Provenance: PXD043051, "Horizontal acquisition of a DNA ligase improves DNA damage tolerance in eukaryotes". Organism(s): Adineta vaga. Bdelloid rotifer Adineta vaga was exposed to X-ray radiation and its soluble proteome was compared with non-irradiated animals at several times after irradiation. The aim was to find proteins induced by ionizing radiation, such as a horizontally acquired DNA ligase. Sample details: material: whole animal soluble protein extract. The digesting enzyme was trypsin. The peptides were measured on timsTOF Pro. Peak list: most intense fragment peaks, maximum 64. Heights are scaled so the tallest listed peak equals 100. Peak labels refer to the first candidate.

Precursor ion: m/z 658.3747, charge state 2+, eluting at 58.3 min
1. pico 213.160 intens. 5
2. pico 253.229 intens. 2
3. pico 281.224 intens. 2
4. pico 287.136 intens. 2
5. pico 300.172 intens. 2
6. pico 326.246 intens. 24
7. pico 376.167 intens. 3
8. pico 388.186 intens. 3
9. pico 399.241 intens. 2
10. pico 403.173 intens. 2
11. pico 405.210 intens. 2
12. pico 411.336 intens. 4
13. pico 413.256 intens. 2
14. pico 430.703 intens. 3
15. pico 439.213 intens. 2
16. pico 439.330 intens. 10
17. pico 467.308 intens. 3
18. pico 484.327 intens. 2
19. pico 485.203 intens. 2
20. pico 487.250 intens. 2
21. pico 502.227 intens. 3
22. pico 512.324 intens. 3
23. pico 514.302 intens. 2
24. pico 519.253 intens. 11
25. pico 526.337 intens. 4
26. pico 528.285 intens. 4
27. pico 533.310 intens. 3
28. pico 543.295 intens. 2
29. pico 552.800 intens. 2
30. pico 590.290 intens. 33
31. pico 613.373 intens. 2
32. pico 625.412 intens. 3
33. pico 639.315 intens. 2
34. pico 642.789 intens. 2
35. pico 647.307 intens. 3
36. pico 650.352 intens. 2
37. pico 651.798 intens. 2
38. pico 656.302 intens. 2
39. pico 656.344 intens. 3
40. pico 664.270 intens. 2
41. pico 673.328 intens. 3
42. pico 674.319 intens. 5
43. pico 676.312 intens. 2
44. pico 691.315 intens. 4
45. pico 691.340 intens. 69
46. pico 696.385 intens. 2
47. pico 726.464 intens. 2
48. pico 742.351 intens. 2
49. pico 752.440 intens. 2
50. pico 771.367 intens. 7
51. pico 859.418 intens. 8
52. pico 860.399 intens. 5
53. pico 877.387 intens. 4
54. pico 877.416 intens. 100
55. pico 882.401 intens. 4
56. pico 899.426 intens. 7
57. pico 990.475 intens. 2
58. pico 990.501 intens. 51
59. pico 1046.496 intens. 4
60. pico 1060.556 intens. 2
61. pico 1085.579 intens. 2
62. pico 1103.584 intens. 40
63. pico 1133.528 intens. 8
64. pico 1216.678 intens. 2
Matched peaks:
mz,ion
405.210,y3 +TER
519.253,y4 +N
590.290,y5 +A
691.340,y6 +T
877.416,y7 +W
439.213,y7(2+)
990.501,y8 +L
1103.584,y9 +I
1216.678,y10 +I
213.160,b2 +VI
326.246,b3 +I
439.330,b4 +L
625.412,b5 +W
726.464,b6 +T
287.136,y2-NH3
388.186,y3-NH3
502.227,y4-NH3
673.328,y6-H2O
674.319,y6-NH3
859.418,y7-H2O
860.399,y7-NH3
430.703,y7-NH3(2+)
1085.579,y9-H2O
543.295,y9-H2O(2+)
411.336,a4
300.172,int. LW
413.256,int. ILW
514.302,int. ILWT
526.337,int. IILW
Proposed peptide: VIILWTANTER (prob. 0.99)
Modified residues: none
Mass error: +4.0 ppm
Matched intensity: 80%
Cleavages seen: 8 of 10
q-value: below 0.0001
Residues whose order the peaks leave open: T9-R11